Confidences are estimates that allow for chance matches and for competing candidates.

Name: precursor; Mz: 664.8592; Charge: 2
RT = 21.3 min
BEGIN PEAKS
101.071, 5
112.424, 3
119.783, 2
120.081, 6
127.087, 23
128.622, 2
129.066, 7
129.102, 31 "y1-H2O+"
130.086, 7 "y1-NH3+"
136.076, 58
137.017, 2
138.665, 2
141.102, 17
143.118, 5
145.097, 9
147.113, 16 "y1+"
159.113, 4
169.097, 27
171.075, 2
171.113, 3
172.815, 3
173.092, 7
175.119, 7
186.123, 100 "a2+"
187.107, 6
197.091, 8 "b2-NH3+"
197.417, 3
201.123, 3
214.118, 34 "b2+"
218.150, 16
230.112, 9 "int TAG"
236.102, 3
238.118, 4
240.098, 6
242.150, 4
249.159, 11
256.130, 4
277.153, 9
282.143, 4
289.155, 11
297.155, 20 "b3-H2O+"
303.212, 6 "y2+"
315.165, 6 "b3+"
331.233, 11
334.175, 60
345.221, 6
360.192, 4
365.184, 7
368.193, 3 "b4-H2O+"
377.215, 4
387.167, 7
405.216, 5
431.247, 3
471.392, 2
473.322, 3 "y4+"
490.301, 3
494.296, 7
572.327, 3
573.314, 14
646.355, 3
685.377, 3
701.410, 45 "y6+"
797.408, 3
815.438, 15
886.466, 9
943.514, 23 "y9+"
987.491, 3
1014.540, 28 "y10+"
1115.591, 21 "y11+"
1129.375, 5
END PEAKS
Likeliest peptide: NVTAGANPMGIRK
Confidence in the match: likely, 80%
Other candidates: NVTAGANPMGLRK, unlikely, 15%
These differ only by I and L, which have the same mass.

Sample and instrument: Taxonomy: Priestia megaterium NBRC 15308 = ATCC 14581. Sample details: strain: NBRC 15308 (ATCC 14581). Proteolytic enzyme: trypsin. What were the spectra measured on? Q Exactive.